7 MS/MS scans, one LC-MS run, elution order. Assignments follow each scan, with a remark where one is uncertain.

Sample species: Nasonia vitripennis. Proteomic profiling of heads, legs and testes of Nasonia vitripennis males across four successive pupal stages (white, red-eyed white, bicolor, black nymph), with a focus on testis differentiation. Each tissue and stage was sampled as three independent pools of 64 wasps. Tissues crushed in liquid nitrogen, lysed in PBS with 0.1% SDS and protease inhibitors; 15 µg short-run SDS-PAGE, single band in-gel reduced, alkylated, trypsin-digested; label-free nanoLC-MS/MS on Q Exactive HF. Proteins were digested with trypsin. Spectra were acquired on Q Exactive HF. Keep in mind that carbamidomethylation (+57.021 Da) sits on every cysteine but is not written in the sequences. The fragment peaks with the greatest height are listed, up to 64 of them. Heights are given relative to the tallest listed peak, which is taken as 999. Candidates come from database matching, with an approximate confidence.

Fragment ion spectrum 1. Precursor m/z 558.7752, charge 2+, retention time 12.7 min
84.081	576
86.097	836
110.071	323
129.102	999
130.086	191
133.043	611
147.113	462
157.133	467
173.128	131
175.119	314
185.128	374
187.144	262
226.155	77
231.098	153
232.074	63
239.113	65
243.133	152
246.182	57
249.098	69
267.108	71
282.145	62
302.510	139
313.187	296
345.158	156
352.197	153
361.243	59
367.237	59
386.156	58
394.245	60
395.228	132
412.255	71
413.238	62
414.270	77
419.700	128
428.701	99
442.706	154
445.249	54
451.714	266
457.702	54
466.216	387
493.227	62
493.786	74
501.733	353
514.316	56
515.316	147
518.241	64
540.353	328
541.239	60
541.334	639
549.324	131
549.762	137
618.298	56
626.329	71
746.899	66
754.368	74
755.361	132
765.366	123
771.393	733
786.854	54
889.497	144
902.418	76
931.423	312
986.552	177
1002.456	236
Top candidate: IACPRPNCK with an M+1 precursor
Confidence: 99%
PTMs: only the fixed ones | Theoretical neutral mass: 1114.5376 Da | Cleavages seen: 5 of 8
What each peak is:
- 129.102: y1-H2O
- 86.097: immonium L/I
- 771.393: y6
- 133.043: immonium C(cam)
- 84.081: immonium K-NH3
- 157.133: a2
- 147.113: y1
- 466.216: y7++
- 185.128: b2
- 501.733: y8++
- 931.423: y7
- 1002.456: y8
- 130.086: y1-NH3
- 345.158: b3
- 549.762: p-NH3++
- 754.368: y6-NH3
- 518.241: y4
- 457.702: y7-NH3++

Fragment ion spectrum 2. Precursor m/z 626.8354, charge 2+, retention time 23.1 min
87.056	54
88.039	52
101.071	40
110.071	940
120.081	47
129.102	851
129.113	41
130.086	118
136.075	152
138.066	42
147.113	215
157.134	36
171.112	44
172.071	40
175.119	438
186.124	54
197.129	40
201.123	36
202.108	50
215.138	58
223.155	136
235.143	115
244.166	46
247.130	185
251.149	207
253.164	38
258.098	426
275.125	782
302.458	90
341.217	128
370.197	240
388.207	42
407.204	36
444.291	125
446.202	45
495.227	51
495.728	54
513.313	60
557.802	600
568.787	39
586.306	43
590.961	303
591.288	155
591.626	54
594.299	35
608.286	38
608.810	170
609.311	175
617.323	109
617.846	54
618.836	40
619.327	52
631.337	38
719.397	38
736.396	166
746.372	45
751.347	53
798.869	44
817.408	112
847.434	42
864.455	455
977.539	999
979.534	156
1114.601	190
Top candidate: HHLQYEAVVR with an M+1 precursor
Confidence: 99%
PTMs: none | Theoretical neutral mass: 1250.6520 Da | Cleavages seen: 6 of 9
What each peak is:
- 977.539: y8
- 110.071: immonium H
- 275.125: b2
- 557.802: y9++
- 864.455: y7
- 175.119: y1
- 370.197: b3-H2O
- 251.149: internal-HL
- 1114.601: y9
- 247.130: a2
- 736.396: y6
- 136.075: immonium Y
- 223.155: internal-HL-CO
- 444.291: y4
- 617.323: p-H2O++
- 171.112: internal-AV
- 388.207: b3
- 847.434: y7-NH3
- 129.113: immonium R
- 101.071: immonium Q

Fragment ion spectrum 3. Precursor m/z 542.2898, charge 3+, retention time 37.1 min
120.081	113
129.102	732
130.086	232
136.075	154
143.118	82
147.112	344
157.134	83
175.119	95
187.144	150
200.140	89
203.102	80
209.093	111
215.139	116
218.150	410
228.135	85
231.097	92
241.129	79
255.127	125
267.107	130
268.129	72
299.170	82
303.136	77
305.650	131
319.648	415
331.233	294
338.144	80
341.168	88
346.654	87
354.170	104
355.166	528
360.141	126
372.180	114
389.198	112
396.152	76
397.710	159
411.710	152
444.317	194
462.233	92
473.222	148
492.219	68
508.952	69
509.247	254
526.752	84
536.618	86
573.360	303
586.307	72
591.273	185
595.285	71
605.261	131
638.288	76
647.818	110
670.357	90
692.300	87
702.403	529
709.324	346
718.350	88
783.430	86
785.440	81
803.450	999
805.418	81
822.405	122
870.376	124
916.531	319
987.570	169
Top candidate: SDEKRSDVIELLAK with a sodium ion in place of a proton (+21.982 Da); the site is not settled
Confidence: 40%
What each peak is:
- 129.102: y1-H2O
- 319.648: b5++
- 218.150: y2
- 147.112: y1
- 573.360: y5
- 331.233: y3
- 130.086: y1-NH3
- 444.317: y4
- 591.273: b10++
- 987.570: y9
- 647.818: b11++
- 200.140: y2-H2O
- 526.752: b9++
- 638.288: b5

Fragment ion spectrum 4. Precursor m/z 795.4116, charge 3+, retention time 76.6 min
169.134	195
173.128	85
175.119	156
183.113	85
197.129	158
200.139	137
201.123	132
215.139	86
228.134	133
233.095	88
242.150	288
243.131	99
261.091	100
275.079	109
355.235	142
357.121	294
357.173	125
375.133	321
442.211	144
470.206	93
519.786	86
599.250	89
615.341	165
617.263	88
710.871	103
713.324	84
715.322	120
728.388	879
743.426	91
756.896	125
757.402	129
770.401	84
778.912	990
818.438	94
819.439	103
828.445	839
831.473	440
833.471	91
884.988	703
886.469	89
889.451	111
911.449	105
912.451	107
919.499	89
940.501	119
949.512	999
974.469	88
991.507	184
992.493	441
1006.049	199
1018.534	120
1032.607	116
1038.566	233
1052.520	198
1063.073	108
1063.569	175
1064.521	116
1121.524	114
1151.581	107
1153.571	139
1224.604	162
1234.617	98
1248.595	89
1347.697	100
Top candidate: LSANEAEPVLNGPVCPFVNVQK with an M+2 precursor
Confidence: 50%
Alternative assignments: LSANEAEPVLN(deam)GPVCPFVNVQK with an M+1 precursor [10%]
The 1 Da shift has two readings: isotope or deamidation.
What each peak is (top candidate):
- 831.473: y7
- 991.507: y8
- 201.123: b2
- 715.322: b7
- 912.451: b9 isotope
- 911.449: b9
- 974.469: y8-NH3
- 183.113: b2-H2O
- 173.128: a2

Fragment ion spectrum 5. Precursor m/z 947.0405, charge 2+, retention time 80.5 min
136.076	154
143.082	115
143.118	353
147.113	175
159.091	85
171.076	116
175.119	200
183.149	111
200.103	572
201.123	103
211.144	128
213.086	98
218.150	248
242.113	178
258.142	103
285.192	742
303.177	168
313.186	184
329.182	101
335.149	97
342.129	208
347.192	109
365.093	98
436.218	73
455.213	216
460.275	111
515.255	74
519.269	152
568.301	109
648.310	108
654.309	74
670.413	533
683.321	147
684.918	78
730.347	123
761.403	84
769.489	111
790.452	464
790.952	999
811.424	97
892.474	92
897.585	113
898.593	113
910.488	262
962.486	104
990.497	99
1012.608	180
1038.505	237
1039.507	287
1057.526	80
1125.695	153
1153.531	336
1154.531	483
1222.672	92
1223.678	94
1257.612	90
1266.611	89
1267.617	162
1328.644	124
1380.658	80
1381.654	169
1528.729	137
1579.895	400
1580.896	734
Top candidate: AAGIPDELIDKVPILEAK with an M+1 precursor
Confidence: 99%
PTMs: none | Theoretical neutral mass: 1891.0666 Da | Cleavages seen: 13 of 17
What each peak is:
- 790.952: y14++ isotope
- 285.192: a4
- 1580.896: y14 isotope
- 200.103: b3
- 670.413: y6
- 790.452: y14++
- 1579.895: y14
- 218.150: y2
- 455.213: internal-IPDE
- 342.129: internal-PDE
- 313.186: b4
- 1012.608: y9
- 147.113: y1
- 1125.695: y10
- 683.321: internal-PDELID
- 143.082: b2
- 898.593: y8 isotope
- 897.585: y8
- 769.489: y7
- 460.275: y4
- 347.192: y3
- 568.301: internal-PDELI
- 201.123: y2-NH3
- 329.182: y3-H2O
- 1223.678: b12 isotope
- 1222.672: b12
- 654.309: b7

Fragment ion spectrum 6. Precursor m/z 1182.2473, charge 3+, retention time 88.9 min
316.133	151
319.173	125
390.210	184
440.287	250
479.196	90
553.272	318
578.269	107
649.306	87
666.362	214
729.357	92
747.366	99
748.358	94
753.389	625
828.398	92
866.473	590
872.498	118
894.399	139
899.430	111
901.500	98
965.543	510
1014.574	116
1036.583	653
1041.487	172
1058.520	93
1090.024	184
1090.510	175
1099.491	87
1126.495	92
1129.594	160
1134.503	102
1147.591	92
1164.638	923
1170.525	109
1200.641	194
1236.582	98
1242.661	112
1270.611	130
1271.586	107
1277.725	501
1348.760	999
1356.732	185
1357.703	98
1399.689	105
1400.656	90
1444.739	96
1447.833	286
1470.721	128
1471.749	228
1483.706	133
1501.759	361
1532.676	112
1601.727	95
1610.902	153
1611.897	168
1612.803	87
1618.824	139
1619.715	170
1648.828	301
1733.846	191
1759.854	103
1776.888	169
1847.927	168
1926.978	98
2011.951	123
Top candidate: EKM(diox)TQIMFETFNSPAM(ox)YVAIQAVLSLYASGR
Confidence: 45%
Alternative assignments: EKMTQIM(diox)FETFNSPAM(ox)YVAIQAVLSLYASGR [40%]
Positional isomers that this scan does not fully resolve.
What each peak is (top candidate):
- 1348.760: y13
- 1164.638: y11
- 1036.583: y10
- 753.389: y7
- 866.473: y8
- 965.543: y9
- 1277.725: y12
- 553.272: y5
- 1447.833: y14
- 666.362: y6
- 390.210: y4
- 1041.487: b8
- 1619.715: b13
- 1611.897: y15 isotope
- 1610.902: y15
- 316.133: internal-PAM(ox)
- 894.399: b7
- 319.173: y3
- 1532.676: b12
- 1170.525: b9
- 1271.586: b10
- 578.269: internal-PAM(ox)YV
- 1134.503: b19++
- 479.196: internal-PAM(ox)Y
- 649.306: internal-PAM(ox)YVA

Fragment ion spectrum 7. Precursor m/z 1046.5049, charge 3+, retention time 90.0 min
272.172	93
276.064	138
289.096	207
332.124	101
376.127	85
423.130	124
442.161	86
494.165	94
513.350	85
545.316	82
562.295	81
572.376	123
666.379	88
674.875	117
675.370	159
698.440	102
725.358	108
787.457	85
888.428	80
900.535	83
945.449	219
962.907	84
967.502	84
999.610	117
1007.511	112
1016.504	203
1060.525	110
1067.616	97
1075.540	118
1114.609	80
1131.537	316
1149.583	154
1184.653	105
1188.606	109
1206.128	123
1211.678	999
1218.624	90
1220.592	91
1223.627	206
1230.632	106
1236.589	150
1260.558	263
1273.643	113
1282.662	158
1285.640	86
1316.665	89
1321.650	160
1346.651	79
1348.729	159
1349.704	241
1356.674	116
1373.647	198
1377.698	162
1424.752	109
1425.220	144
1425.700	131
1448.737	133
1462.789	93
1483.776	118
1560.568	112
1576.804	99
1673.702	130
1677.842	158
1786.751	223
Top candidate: DCFAACLFHCYDLLHPDVILELAWR with an M+3 precursor
Confidence: 99%
PTMs: only the fixed ones | Theoretical neutral mass: 3133.4612 Da | Cleavages seen: 13 of 24
What each peak is:
- 1211.678: y10
- 1786.751: b14
- 1348.729: y11
- 276.064: b2
- 423.130: b3
- 1075.540: y17++
- 674.875: y11++
- 999.610: y8
- 1356.674: y22++
- 1560.568: b12
- 494.165: b4
- 1285.640: y20++
- 787.457: y6
- 900.535: y7
- 545.316: y4
- 1114.609: y9